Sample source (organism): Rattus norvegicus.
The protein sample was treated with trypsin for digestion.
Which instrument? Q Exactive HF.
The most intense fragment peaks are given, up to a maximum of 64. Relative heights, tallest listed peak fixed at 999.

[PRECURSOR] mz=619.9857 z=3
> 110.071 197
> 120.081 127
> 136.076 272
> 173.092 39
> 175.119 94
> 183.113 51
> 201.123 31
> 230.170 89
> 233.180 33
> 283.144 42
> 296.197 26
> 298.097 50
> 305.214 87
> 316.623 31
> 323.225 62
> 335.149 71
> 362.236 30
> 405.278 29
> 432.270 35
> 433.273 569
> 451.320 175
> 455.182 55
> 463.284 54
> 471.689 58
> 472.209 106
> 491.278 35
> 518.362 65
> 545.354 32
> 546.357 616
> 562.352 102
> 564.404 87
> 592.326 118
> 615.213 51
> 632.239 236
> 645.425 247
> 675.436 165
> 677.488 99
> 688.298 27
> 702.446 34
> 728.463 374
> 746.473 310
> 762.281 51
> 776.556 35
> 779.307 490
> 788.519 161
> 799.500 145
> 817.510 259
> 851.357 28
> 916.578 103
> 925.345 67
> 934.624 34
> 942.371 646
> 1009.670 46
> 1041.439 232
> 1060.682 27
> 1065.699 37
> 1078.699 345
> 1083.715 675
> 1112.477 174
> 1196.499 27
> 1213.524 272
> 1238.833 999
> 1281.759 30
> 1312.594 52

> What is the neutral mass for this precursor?
The value is 1856.935 Da, the product of (m/z − 1.00728) and 3.

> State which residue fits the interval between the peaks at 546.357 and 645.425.
The spacing of 99.068 matches valine (V), whose residue mass is 99.068.

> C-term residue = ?
R, arginine.

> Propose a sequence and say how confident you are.
[TMTpro]-QIVTAVYFC[Carbamidomethyl]HC[Carbamidomethyl]R
ID confidence: 0.99
Could also be: none

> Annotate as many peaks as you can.
175.119: y1 | 335.149: y2 | 472.209: y3 | 632.239: y4 | 316.623: y4++ | 779.307: y5 | 942.371: y6 | 471.689: y6++ | 1041.439: y7 | 1112.477: y8 | 1213.524: y9 | 1312.594: y10 | 433.273: b1 | 546.357: b2 | 645.425: b3 | 746.473: b4 | 817.510: b5 | 916.578: b6 | 455.182: y3-NH3 | 615.213: y4-NH3 | 762.281: y5-NH3 | 925.345: y6-NH3 | 1196.499: y9-NH3 | 728.463: b4-H2O | 799.500: b5-H2O | 405.278: a1 | 518.362: a2 | 173.092: internal-TA | 183.113: internal-VT-H2O | 201.123: internal-VT | 298.097: internal-C[Carbamidomethyl]H | 110.071: imm H | 120.081: imm F | 136.076: imm Y | 305.214: whole tag

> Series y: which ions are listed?
y1, y2, y3, y4, y5, y6, y7, y8, y9 and y10.

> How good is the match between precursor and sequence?
+0.1 ppm, based on a calculated m/z of 619.9856.

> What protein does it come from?
Serine/threonine-protein kinase SIK3 (Sik3, M0RD40), residues 171 to 182.

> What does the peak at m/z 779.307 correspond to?
m/z 779.307, ion y5, the last 5 residues (FCHCR), charge 1+.